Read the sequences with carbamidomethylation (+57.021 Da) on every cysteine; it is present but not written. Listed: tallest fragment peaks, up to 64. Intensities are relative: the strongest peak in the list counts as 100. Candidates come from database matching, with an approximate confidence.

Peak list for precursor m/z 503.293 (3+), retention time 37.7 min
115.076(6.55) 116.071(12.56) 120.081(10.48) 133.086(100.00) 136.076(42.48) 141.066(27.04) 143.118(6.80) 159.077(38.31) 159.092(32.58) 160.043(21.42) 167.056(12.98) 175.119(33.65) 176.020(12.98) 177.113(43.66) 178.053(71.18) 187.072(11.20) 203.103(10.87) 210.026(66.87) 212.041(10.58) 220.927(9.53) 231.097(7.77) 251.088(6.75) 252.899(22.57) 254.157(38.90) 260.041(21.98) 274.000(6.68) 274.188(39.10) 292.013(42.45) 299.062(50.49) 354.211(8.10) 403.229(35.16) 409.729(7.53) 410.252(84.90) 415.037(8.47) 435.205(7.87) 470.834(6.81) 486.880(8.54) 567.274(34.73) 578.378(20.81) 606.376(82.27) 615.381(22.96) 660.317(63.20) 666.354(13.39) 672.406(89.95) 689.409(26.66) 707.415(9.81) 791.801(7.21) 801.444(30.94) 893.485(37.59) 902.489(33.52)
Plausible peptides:
- (carb)-RPLPVTEGLVEVR (confidence 0.85)
Modified residues: carbamylation on the N-terminus | Calculated mass: 1506.8518 Da | Explained intensity: 41% | Bond coverage: 9 of 12 | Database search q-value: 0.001 | Species: Homo sapiens | Observed mass: 1506.857 Da | Stretches of unproven order: R1-L3, L9-V10
Assigned peaks: 175.119 [y1]; 254.157 [b4^2+]; 274.188 [y2]; 354.211 [b6^2+]; 403.229 [y3]; 409.729 [b7-H2O^2+]; 410.252 [b3]; 578.378 [a5]; 606.376 [b5]; 615.381 [y5]; 672.406 [y6]; 689.409 [b6-H2O]; 707.415 [b6]; 801.444 [y7]; 893.485 [b8]; 902.489 [y8]

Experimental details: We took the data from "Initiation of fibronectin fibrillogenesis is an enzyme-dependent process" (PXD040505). Sample from Homo sapiens. The digestion used trypsin. Precursors were fragmented using HCD.